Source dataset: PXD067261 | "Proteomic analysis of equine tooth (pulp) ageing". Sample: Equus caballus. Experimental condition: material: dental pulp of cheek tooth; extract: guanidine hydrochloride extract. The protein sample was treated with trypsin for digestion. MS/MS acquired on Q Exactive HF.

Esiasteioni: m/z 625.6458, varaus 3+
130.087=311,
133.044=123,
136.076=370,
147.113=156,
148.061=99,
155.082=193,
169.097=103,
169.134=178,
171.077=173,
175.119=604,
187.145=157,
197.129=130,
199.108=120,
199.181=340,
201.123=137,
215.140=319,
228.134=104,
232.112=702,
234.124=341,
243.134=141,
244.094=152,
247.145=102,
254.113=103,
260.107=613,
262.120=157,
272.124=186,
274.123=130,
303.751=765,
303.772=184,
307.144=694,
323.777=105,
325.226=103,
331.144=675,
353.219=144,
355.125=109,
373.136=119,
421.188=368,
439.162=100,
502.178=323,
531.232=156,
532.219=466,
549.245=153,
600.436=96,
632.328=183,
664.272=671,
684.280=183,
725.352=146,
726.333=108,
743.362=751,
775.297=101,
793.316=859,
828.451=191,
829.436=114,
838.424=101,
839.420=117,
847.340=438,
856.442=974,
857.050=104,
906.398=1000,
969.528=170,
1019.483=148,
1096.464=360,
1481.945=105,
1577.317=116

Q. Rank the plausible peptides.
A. KLEEDQIILEDQNC(+57.02)K 99%

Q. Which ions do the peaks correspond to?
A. y1-NH3 at 130.09, immonium C(cam) at 133.04, y1 at 147.11, int(LE-CO) at 215.14, int(LE) at 243.13, int(DQ) at 244.09, y2 at 307.14, b3-H2O at 353.22, int(EDQ-H2O) at 355.13, int(EDQ) at 373.14, y3 at 421.19, int(EEDQ) at 502.18, y4-H2O at 531.23, y4-NH3 at 532.22, y4 at 549.25, y5 at 664.27, b6-H2O at 725.35, b6-NH3 at 726.33, b6 at 743.36, y6 at 793.32, a7 at 828.45, b7-H2O at 838.42, b7-NH3 at 839.42, b7 at 856.44, y7 at 906.40, b8 at 969.53, y8 at 1019.48

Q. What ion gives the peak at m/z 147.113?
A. The identity of the m/z 147.113 peak is y1: the last residue (K), charge 1+.

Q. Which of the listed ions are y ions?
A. y1, y2, y3, y4, y5, y6, y7 and y8.

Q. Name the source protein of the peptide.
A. Myosin-9 (MYH9, F6X485), residues 996 to 1010.